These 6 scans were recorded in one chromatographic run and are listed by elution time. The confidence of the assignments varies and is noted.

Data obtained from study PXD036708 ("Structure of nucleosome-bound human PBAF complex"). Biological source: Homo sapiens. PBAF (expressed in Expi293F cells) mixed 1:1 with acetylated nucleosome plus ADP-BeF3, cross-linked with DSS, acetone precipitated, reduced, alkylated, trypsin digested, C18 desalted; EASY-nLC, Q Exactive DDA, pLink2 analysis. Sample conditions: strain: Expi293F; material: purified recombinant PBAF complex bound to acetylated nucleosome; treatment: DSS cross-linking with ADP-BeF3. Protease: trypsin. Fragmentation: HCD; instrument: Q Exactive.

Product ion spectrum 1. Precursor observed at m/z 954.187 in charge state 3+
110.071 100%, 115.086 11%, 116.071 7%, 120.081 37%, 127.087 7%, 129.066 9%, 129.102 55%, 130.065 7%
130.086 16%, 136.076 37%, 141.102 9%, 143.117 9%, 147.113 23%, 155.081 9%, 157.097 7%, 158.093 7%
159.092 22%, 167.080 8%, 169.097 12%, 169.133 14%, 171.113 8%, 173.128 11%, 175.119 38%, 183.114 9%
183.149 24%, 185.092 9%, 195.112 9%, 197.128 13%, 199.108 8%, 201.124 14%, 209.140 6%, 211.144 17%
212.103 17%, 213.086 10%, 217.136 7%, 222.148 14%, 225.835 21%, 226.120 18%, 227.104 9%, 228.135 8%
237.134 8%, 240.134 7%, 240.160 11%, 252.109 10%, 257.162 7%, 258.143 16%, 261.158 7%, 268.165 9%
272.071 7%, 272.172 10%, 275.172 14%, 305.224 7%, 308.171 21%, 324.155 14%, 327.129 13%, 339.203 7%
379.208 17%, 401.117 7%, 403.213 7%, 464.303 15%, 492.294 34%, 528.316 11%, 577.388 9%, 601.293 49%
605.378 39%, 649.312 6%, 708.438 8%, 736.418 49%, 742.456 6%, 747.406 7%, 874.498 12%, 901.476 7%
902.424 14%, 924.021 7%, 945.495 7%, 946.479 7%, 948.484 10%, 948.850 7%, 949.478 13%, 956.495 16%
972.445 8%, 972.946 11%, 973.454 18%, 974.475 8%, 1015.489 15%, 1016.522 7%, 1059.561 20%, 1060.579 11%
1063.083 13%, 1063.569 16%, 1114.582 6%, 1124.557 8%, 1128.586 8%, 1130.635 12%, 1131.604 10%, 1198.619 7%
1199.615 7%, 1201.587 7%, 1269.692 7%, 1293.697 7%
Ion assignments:
147.113  y1
275.172  y2
601.293  y5
902.424  y8
1015.489  y9
1114.582  y10
1063.083  y19^2
1128.586  y20^2
171.113  b1
308.171  b2
379.208  b3
492.294  b4
605.378  b5
736.418  b6
1059.561  b9
1269.692  b11
1130.635  b20^2
1293.697  b23^2
129.102  y1-H2O
130.086  y1-NH3
257.162  y2-H2O
258.143  y2-NH3
143.117  a1
324.155  PPE internal
327.129  DPN internal
110.071  imm. H
Plausible peptides:
1) [+57.0215]-LHALLMPPEPIIINHVISVDPNDQK 75%
2) LH[+57.0215]ALLMPPEPIIINHVISVDPNDQK 15%
Organism: Homo sapiens
Measured neutral mass: 2859.539 Da

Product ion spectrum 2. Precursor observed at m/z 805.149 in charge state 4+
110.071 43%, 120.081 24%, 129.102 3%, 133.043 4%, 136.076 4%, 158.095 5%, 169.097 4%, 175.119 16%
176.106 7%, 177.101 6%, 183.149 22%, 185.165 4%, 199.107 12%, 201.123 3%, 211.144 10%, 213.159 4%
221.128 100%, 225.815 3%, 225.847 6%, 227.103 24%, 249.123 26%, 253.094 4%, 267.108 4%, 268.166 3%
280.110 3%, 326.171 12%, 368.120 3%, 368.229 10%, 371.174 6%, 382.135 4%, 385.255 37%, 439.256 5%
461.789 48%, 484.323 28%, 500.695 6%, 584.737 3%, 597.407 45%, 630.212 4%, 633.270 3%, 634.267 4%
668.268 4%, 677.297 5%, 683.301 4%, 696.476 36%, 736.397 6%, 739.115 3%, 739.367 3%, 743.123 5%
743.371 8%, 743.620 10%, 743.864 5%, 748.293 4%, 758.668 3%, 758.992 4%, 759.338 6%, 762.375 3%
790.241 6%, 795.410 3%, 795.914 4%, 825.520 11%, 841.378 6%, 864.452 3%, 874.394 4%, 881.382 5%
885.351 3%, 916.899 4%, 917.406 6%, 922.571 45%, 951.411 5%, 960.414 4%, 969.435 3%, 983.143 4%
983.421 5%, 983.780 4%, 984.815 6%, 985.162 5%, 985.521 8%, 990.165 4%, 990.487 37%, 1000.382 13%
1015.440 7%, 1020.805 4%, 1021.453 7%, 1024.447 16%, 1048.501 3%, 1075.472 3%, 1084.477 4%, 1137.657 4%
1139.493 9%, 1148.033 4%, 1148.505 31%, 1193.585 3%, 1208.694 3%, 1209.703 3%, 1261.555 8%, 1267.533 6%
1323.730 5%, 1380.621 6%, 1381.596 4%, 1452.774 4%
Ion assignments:
175.119  y1
385.255  y3
484.323  y4
597.407  y5
696.476  y6
825.520  y7
922.571  y8
461.789  y8^2
1137.657  y10
1208.694  y11
1323.730  y12
1452.774  y13
795.410  y14^2
985.521  y18^2
990.487  y26^3
249.123  b2
881.382  b7
1084.477  b19^2
1148.505  b20^2
1261.555  b22^2
841.378  b22^3
874.394  b23^3
158.095  y1-NH3
368.229  y3-NH3
1075.472  b19-H2O^2
1139.493  b20-H2O^2
221.128  a2
169.097  PA internal
183.149  PL-CO internal
185.165  VI-CO internal
199.107  PE-CO internal
211.144  PL internal
213.159  VI internal
227.103  PE internal
253.094  DH internal
267.108  HE internal
268.166  PAV internal
326.171  PEV internal
368.120  DDH internal
371.174  PLC[+57.0215] internal
382.135  HEN[+0.9840] internal
439.256  PEVL internal
633.270  PLC[+57.0215]FD internal
748.293  PLC[+57.0215]FDD internal
110.071  imm. H
120.081  imm. F
133.043  imm. C(cam)
795.914  y14^2 isotope
1209.703  y11 isotope
Plausible peptides:
1) TFPLC[+57.0215]FDDHDPAVIHEN[+0.9840]ASQPEVLVPIR 90%
Modified residues: carbamidomethylation on C5 and deamidation on N17
Molecular formula: C144H217N37O45S
Calculated monoisotopic mass: 3216.5550 Da
Matched intensity: 75%
Bonds covered: 16 of 27
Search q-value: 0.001
Organism: Homo sapiens
Measured neutral mass: 3216.567 Da
Residues the ladder does not order: T1-F2, P3-D7, D8-D10, P11-I14, P26-I27

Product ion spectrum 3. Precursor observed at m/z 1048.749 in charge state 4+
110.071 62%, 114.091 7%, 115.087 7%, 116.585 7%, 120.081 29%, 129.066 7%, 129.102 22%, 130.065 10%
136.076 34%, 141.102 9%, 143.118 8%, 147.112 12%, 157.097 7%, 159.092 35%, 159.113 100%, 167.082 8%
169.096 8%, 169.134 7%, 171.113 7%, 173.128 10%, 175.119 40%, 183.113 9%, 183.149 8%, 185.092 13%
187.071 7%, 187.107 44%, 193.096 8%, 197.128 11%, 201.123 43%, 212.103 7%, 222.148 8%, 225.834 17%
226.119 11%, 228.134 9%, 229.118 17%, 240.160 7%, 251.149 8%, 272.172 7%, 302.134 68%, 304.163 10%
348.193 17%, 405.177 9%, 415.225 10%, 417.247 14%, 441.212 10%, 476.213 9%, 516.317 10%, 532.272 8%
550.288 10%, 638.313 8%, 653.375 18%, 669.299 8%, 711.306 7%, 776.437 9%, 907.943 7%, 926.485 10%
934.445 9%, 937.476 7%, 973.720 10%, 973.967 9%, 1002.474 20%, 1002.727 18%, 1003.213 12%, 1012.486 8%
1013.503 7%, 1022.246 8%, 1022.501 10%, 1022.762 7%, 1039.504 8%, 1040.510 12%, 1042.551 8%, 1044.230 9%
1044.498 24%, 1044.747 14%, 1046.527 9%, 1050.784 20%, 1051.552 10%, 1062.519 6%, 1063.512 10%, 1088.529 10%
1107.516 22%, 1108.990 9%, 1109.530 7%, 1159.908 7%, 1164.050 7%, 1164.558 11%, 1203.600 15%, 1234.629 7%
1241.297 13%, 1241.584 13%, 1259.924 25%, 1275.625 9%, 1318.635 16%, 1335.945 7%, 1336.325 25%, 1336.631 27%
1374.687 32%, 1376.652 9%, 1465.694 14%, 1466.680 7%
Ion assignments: none
Plausible peptides: unidentified
Measured neutral mass: 4190.967 Da

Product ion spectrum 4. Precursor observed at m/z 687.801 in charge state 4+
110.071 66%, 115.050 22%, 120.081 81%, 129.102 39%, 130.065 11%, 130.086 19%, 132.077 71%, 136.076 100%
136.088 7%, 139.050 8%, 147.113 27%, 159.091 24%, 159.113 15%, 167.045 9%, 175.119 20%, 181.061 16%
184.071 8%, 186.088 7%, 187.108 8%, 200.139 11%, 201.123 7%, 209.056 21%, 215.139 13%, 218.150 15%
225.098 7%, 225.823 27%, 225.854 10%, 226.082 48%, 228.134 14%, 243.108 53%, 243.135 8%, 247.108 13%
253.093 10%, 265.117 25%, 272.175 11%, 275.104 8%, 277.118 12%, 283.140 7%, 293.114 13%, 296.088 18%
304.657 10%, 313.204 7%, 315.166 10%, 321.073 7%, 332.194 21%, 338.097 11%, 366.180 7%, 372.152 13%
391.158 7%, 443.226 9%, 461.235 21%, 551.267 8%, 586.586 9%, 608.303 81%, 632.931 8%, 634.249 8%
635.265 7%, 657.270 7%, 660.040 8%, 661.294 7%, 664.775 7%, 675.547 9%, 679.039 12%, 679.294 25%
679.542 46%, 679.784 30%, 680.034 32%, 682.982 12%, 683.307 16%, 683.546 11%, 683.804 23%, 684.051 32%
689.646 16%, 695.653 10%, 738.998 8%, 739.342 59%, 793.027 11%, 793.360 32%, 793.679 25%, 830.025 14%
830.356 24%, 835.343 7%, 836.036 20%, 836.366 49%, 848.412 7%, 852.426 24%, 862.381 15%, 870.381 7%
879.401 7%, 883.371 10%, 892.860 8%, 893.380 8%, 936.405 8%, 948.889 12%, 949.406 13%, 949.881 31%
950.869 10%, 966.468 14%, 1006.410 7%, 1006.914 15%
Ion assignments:
147.113  y1
218.150  y2
332.194  y3
461.235  y4
608.303  y5
304.657  y5^2
739.342  y6
852.426  y7
966.468  y8
695.653  y17^3
793.027  y19^3
836.036  y20^3
243.108  b2
372.152  b3
948.889  b15^2
129.102  y1-H2O
130.086  y1-NH3
200.139  y2-H2O
201.123  y2-NH3
315.166  y3-NH3
443.226  y4-H2O
225.098  b2-H2O
226.082  b2-NH3
683.307  p-H2O^4
683.546  p-NH3^4
186.088  NA internal
215.139  TL internal
228.134  LN internal
243.135  LE internal
265.117  EY-CO internal
275.104  EY-H2O internal
277.118  FE internal
293.114  EY internal
110.071  imm. H
120.081  imm. F
136.076  imm. Y
836.366  y20^3 isotope
Plausible peptides:
1) NQEYETLDHLEC[+57.0215]DLNLMFENAK with a sodium ion in place of a proton (+21.982 Da) (unlocalised) 90%
Organism: Homo sapiens
Measured neutral mass: 2747.175 Da

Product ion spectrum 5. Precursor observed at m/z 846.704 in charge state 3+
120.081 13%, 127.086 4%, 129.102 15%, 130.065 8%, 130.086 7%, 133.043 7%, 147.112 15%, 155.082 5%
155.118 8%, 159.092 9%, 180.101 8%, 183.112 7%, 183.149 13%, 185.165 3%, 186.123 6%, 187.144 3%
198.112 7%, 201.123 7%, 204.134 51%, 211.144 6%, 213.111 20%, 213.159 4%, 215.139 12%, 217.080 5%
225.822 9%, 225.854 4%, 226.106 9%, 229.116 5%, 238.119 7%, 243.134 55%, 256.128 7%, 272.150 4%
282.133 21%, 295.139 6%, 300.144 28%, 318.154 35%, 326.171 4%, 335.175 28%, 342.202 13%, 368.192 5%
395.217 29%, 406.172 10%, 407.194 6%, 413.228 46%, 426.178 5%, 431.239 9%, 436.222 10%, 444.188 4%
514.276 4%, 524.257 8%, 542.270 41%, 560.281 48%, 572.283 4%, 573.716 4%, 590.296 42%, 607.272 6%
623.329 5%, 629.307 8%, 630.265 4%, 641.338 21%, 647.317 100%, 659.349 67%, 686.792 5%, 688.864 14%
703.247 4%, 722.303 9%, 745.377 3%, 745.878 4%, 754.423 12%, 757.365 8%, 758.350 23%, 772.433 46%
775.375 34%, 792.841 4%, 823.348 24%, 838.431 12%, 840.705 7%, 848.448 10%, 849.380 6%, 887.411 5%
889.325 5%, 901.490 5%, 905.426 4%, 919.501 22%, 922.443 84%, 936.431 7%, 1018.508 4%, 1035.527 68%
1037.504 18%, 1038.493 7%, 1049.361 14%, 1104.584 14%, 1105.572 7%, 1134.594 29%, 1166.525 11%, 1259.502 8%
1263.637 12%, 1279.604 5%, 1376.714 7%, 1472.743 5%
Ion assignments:
147.112  y1
407.194  y3
607.272  y5
722.303  y6
823.348  y7
936.431  y8
1166.525  y10
1279.604  y11
745.377  y13^2
217.080  b2
703.247  b7
889.325  b8
1049.361  b9
1259.502  b11
129.102  y1-H2O
130.086  y1-NH3
295.139  y5-H2O^2
1472.743  y13-NH3
840.705  p-H2O^3
133.043  imm. C(cam)
159.092  imm. W
745.878  y13^2 isotope
Plausible peptides:
1) N[+0.9840]TGDADQWC[+57.0215]PLLETLTDAEMEK 85%
Modified residues: deamidation on N1 and carbamidomethylation on C9
Molecular formula: C106H164N26O42S2
Calculated monoisotopic mass: 2537.0938 Da
Matched intensity: 12%
Bonds covered: 12 of 21
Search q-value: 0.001
Organism: Homo sapiens
Measured neutral mass: 2537.090 Da
Residues the ladder does not order: N1-T2, G3-Q7, P10-L11, E13-T14, A18-E19, M20-E21

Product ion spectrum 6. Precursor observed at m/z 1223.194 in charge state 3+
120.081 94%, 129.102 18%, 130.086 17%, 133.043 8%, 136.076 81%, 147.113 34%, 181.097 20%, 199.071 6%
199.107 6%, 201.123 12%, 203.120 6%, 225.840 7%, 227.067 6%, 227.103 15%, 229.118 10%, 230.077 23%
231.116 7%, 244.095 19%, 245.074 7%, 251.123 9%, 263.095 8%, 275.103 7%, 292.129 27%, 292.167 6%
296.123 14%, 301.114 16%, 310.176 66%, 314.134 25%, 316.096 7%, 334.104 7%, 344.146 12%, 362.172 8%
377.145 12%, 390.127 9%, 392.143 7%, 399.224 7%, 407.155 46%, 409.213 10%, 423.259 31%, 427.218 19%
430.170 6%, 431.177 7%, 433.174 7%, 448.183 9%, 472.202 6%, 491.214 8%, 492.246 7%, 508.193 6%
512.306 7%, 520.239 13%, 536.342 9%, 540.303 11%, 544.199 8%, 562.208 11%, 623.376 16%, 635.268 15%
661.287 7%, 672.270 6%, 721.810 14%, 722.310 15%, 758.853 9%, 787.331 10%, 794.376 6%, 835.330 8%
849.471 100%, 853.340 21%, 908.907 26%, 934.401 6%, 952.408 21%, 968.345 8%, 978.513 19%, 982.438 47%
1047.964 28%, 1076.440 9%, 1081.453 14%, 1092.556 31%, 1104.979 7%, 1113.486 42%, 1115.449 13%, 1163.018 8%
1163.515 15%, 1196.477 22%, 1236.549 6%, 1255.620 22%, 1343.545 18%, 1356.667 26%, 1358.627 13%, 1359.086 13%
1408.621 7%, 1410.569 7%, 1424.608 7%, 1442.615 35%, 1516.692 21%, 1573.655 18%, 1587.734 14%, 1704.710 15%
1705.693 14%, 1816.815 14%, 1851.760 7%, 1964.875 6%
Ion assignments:
147.113  y1
310.176  y2
423.259  y3
536.342  y4
623.376  y5
849.471  y7
978.513  y8
1092.556  y9
1255.620  y10
1356.667  y11
1516.692  y12
758.853  y12^2
1587.734  y13
794.376  y13^2
1816.815  y15
908.907  y15^2
982.438  y16^2
1047.964  y17^2
1113.486  y18^2
1163.018  y19^2
1236.549  y20^2
292.129  b2
407.155  b3
520.239  b4
635.268  b5
853.340  b7
952.408  b8
1081.453  b9
1196.477  b10
1343.545  b11
1442.615  b12
1573.655  b13
1851.760  b15
129.102  y1-H2O
130.086  y1-NH3
292.167  y2-H2O
275.103  b2-NH3
390.127  b3-NH3
835.330  b7-H2O
934.401  b8-H2O
1424.608  b12-H2O
492.246  a4
199.107  EP-CO internal
201.123  SL internal
203.120  MV-CO internal
227.103  EP internal
229.118  DI internal
230.077  NN[+0.9840] internal
231.116  MV internal
244.095  QD internal
296.123  PES-H2O internal
301.114  NN[+0.9840]A internal
314.134  PES internal
316.096  DSM-H2O internal
334.104  DSM internal
344.146  DID internal
362.172  DFV internal
377.145  FNN[+0.9840] internal
392.143  EDF internal
427.218  PESL internal
431.177  DIDS internal
433.174  DSMV internal
448.183  FNN[+0.9840]A internal
472.202  QDID internal
491.214  VEDF internal
540.303  PESLI internal
120.081  imm. F
133.043  imm. C(cam)
136.076  imm. Y
1163.515  y19^2 isotope
Plausible peptides:
1) YQDIDSMVEDFVMMFNN[+0.9840]AC[+57.0215]TYNEPESLIYK 50%
2) YQDIDSMVEDFVMMFN[+0.9840]NAC[+57.0215]TYNEPESLIYK 45%
Organism: Homo sapiens
Measured neutral mass: 3666.560 Da